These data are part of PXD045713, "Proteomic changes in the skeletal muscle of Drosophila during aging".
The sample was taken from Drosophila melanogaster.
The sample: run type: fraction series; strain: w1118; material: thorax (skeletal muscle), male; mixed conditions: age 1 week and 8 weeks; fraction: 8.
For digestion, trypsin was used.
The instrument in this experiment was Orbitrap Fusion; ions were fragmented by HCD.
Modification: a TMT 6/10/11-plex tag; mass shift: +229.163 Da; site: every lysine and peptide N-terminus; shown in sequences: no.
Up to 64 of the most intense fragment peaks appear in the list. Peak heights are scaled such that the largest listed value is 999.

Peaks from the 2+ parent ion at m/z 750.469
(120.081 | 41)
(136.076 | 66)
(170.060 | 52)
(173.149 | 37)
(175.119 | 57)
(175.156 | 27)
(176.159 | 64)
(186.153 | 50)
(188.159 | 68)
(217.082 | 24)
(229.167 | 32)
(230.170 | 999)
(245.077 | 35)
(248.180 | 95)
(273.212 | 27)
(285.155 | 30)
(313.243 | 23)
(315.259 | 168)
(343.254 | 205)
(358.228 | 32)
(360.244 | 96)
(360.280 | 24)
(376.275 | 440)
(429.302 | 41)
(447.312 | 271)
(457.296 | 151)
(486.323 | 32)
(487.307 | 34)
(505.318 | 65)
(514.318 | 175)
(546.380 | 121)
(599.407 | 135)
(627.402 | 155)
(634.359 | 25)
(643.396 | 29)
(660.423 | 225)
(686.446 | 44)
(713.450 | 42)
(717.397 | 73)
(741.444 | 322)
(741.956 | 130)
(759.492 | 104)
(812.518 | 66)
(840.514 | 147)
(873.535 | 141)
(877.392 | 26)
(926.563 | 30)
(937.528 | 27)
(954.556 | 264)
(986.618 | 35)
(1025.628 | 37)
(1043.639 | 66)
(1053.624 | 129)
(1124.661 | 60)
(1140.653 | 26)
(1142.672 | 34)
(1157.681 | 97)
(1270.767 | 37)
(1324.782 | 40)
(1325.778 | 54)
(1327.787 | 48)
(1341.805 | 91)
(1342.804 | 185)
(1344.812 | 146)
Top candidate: LNGLNVNVAK - confident, 99%
Chemical formula: C61[13C]8H120N16[15N]2O18 | Calculated monoisotopic mass: 1498.9237 Da | Explained intensity: 74% | Observed mass: 1498.923 Da
Ion assignments: 230.17 (whole tag) | 285.16 (internal NGL) | 315.26 (a1) | 343.25 (b1) | 376.28 (y1) | 429.30 (a2) | 447.31 (y2) | 457.30 (b2) | 486.32 (a3) | 514.32 (b3) | 546.38 (y3) | 599.41 (a4) | 627.40 (b4) | 643.40 (y4-NH3) | 660.42 (y4) | 713.45 (a5) | 741.44 (b5) | 741.96 (parent-NH3++) | 759.49 (y5) | 812.52 (a6) | 840.51 (b6) | 873.54 (y6) | 926.56 (a7) | 937.53 (b7-NH3) | 954.56 (b7) | 986.62 (y7) | 1025.63 (a8) | 1043.64 (y8) | 1053.62 (b8) | 1124.66 (b9) | 1140.65 (y9-NH3) | 1157.68 (y9)